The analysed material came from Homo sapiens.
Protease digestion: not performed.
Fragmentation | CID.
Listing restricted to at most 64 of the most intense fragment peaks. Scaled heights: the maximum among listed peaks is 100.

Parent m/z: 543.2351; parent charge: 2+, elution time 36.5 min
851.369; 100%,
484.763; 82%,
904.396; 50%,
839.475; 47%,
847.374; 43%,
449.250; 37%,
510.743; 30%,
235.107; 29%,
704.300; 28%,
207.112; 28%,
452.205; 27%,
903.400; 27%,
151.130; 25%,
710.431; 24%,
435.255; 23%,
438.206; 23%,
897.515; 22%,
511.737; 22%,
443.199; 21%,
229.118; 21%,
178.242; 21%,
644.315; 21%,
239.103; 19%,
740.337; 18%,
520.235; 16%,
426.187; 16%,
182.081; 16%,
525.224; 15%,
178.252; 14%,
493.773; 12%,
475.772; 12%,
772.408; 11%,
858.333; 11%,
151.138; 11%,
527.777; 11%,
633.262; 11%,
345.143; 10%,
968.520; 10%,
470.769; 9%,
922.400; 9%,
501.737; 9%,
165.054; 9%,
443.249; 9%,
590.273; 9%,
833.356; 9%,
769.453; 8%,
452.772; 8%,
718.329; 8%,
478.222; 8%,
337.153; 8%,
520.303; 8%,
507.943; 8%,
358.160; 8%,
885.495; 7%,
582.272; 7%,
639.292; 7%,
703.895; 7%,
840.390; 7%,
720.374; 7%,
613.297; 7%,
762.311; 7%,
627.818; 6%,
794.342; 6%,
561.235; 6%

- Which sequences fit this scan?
  YAFAHQEGY
Confidence: good

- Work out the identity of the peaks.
  y7	851.37
b8	904.40
b7	847.37
b2	235.11
y6	704.30
a2	207.11
y2	239.10
y7^2+	426.19
y1	182.08
y5	633.26
y8	922.40
b5	590.27
y7-H2O	833.36
b6	718.33
Probable second peptide in the scan: M[Oxidation]PSHLGTYY/2 at m/z 542.74, with y2 345.14, b5 582.27, b6 639.29, b7 740.34, y7 840.39, b8 903.40